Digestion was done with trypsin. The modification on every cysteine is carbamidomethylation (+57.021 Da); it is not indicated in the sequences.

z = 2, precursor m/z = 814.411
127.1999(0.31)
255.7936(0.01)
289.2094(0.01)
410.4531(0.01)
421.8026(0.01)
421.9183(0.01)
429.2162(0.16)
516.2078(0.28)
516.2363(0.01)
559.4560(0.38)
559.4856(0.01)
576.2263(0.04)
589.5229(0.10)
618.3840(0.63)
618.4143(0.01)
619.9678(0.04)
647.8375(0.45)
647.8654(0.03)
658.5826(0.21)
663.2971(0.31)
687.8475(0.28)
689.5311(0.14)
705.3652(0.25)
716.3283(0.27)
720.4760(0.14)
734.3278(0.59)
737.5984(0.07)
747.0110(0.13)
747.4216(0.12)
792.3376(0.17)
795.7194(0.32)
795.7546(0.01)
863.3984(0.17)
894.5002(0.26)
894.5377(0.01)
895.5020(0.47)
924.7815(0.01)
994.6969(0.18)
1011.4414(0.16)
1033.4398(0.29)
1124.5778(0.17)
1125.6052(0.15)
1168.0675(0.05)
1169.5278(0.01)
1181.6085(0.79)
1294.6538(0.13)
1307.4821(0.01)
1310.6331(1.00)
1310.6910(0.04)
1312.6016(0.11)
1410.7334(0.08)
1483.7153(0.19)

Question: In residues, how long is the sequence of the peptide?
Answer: A total of 15 residues.

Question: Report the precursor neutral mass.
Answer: From (m/z − 1.00728) × 2 we get 1626.807 Da.

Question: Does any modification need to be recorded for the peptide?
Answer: Negative.

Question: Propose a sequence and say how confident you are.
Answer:
  AFVEGETFEGTTVIK: fairly high, 90%

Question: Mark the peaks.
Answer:
m/z 429.22: b4-H2O+
m/z 618.38: y6+
m/z 705.37: y13++
m/z 716.33: b7-H2O+
m/z 734.33: b7+
m/z 747.42: y7+
m/z 863.40: b8-H2O+
m/z 894.50: y8+
m/z 1124.58: y10+
m/z 1181.61: y11+
m/z 1310.63: y12+

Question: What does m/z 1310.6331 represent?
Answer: The peak at m/z 1310.6331 is y12+: the last 12 residues (EGETFEGTTVIK), charge 1+.